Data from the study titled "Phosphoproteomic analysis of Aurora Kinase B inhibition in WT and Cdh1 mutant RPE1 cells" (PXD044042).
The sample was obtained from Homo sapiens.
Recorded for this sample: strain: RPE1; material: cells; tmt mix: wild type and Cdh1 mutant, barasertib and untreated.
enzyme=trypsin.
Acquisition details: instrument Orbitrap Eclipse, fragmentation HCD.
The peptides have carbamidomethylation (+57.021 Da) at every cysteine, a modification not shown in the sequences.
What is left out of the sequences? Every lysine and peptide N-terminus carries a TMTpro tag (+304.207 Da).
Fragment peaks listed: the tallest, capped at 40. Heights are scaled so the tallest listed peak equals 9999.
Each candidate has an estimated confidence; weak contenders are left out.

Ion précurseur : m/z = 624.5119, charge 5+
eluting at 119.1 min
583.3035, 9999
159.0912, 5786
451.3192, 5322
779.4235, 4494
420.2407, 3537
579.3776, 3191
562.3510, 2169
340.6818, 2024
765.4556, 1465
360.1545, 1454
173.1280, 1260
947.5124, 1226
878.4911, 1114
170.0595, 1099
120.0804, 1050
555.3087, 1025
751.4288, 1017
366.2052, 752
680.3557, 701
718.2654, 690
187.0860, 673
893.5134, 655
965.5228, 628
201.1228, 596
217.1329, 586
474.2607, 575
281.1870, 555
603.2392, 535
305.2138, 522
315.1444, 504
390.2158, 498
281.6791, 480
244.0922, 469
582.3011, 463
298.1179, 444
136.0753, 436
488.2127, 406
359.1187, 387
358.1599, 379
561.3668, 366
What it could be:
- DYPVVSIEDPFDQDDWGAWQK (0.99)
Modified residues: only the fixed ones; Bonds covered: 10 of 20; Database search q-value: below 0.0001; Protein match: Alpha-enolase (ENO1, P06733); Taxon: Homo sapiens; Stretches of unproven order: I7-W16, G17-A18
Identified fragments:
y1: 451.3192
y2: 579.3776
y3: 765.4556
y5: 893.5134
b1: 420.2407
b2: 583.3035
b3: 680.3557
b4: 779.4235
b5: 878.4911
b6: 965.5228
y2-H2O: 561.3668
y2-NH3: 562.3510
y2-NH3++: 281.6791
b6-H2O: 947.5124
a2: 555.3087
a4: 751.4288
int(SI-CO): 173.1280
int(SI): 201.1228
int(DQ): 244.0922
int(WQ): 315.1444
int(IED): 358.1599
int(DQD): 359.1187
int(DPF): 360.1545
int(PFDQ): 488.2127
int(PFDQD): 603.2392
int(PFDQDD): 718.2654
immonium F: 120.0804
immonium Y: 136.0753
immonium W: 159.0912
intact tag: 305.2138